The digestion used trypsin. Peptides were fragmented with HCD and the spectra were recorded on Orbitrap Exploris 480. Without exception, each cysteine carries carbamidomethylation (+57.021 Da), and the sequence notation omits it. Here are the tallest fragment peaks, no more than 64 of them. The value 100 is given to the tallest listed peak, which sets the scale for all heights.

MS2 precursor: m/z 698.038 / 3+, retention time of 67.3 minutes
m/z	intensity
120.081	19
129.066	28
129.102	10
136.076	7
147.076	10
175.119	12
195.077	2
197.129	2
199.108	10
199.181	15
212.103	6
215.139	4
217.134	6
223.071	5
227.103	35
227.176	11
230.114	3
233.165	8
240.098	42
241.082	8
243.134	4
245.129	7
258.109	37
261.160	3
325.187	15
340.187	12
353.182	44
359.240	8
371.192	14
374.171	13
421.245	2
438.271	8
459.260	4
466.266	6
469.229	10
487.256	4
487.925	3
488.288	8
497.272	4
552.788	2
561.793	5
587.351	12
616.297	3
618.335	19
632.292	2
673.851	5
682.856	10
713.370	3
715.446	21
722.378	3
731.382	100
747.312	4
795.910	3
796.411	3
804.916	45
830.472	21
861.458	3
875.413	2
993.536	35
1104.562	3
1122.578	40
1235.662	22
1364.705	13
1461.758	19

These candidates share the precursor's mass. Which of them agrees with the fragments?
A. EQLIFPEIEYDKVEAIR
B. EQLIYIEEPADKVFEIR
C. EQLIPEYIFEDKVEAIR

EQLIFPEIEYDKVEAIR, option A.

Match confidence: very strong, 99%
Labelled peaks: y1 = 175.119 | y3 = 359.240 | y4 = 488.288 | y5 = 587.351 | y6 = 715.446 | y7 = 830.472 | y8 = 993.536 | y8(2+) = 497.272 | y9 = 1122.578 | y9(2+) = 561.793 | y10 = 1235.662 | y10(2+) = 618.335 | y11 = 1364.705 | y11(2+) = 682.856 | y12 = 1461.758 | y12(2+) = 731.382 | y13(2+) = 804.916 | y14(2+) = 861.458 | b2 = 258.109 | b3 = 371.192 | y9-H2O = 1104.562 | y9-H2O(2+) = 552.788 | y11-H2O(2+) = 673.851 | y12-H2O(2+) = 722.378 | y13-H2O(2+) = 795.910 | y13-NH3(2+) = 796.411 | b2-H2O = 240.098 | b2-NH3 = 241.082 | b3-H2O = 353.182 | b4-H2O = 466.266 | a2 = 230.114 | PE-CO internal = 199.108 | LI-CO internal = 199.181 | EI-CO internal = 215.139 | FP-CO internal = 217.134 | PE internal = 227.103 | LI internal = 227.176 | IF-CO internal = 233.165 | EI internal = 243.134 | FP internal = 245.129 | IF internal = 261.160 | PEI internal = 340.187 | FPE internal = 374.171 | PEIE internal = 469.229 | IFPE internal = 487.256 | PEIEY internal = 632.292 | imm. F = 120.081 | imm. Y = 136.076